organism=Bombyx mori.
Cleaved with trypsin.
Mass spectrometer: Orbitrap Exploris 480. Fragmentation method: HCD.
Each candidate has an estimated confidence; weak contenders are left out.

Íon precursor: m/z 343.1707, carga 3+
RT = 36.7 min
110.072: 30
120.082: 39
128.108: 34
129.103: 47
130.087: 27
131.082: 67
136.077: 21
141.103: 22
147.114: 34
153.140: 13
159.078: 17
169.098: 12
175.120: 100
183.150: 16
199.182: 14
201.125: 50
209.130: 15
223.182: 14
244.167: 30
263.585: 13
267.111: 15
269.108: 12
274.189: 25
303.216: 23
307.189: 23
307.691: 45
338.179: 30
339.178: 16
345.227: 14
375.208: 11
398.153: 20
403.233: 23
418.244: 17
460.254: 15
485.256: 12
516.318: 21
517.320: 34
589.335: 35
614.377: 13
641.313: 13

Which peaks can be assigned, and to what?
[(110.072, "imm. H"), (129.103, "y1-H2O+"), (130.087, "y1-NH3+"), (131.082, "a2+"), (147.114, "y1+"), (159.078, "b2+"), (244.167, "y2+"), (375.208, "y3+"), (398.153, "internal-EHM"), (641.313, "y5+")]

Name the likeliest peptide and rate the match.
{"SADIEHMPK": "99%"}

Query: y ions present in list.
y1, y2, y3 and y5.

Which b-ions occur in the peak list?
b2.

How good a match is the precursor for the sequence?
theoretical_mz=343.1674; error=+9.6 ppm.

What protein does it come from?
Egg protein 80 (E5EVW0), residues 482 to 490 (not unique: other genes encoding it, 1).